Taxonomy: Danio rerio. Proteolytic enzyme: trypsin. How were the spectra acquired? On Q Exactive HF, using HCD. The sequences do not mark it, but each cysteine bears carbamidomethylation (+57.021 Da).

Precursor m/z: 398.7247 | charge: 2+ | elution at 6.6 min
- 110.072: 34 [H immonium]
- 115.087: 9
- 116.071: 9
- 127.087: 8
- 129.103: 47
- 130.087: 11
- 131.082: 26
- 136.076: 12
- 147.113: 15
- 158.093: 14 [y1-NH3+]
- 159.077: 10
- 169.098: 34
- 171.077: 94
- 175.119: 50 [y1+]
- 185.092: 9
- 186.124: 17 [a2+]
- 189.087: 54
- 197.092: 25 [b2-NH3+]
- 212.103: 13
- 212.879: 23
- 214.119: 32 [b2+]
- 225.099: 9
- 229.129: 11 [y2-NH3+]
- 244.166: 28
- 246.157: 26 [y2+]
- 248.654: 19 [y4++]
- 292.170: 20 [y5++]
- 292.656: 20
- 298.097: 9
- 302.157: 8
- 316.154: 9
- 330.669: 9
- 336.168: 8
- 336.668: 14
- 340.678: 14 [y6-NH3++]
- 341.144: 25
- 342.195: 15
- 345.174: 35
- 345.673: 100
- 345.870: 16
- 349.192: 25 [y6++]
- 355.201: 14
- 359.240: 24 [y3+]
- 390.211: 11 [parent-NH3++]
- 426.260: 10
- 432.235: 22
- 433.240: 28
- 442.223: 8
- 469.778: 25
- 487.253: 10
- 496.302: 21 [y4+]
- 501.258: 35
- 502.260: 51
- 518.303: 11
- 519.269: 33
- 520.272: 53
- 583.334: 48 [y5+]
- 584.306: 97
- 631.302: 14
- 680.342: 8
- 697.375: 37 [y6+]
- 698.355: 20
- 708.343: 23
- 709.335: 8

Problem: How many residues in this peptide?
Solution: 7 residues long.

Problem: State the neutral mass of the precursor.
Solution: 795.435 Da. Working: subtract the proton mass 1.00728 from the m/z, then multiply by 2.

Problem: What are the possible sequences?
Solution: VNSHLAR, 0.99

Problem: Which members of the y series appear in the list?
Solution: y1, y2, y3, y4, y5 and y6.